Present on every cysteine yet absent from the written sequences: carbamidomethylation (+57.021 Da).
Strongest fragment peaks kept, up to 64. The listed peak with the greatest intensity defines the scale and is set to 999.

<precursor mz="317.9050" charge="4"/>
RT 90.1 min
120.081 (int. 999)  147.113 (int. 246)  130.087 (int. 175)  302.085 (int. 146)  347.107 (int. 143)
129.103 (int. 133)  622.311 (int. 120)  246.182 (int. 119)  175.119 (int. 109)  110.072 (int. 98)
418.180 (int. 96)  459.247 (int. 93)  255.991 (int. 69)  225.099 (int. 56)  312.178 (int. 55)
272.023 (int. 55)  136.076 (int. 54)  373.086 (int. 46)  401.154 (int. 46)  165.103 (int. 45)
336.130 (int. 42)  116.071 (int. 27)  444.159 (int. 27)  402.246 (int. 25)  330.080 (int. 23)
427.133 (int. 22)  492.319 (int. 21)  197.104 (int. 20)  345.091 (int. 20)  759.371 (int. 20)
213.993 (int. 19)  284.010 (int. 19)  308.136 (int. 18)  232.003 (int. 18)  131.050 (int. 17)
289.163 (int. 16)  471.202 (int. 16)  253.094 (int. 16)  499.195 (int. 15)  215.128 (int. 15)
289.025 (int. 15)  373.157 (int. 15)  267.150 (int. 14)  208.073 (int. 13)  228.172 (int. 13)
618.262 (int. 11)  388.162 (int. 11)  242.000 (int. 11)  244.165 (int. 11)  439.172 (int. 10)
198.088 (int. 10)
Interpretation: FFQSHYFHR
Confidence: 99%
Modifications: none
Formula: C62H77N17O13
Theoretical neutral mass: 1267.5887 Da
Taxon: Homo sapiens
Precursor neutral mass: 1267.591 Da
Residues whose order the peaks leave open: F1-S4
Labelled peaks:
mz,ion
175.119,y1
312.178,y2
459.247,y3
622.311,y4
759.371,y5
267.150,a2
197.104,internal-SH-CO
225.099,internal-SH
388.162,internal-SHY
110.072,H immonium
120.081,F immonium
136.076,Y immonium

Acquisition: The biological source of the sample is Homo sapiens. The protease here was trypsin. Precursors were fragmented using HCD.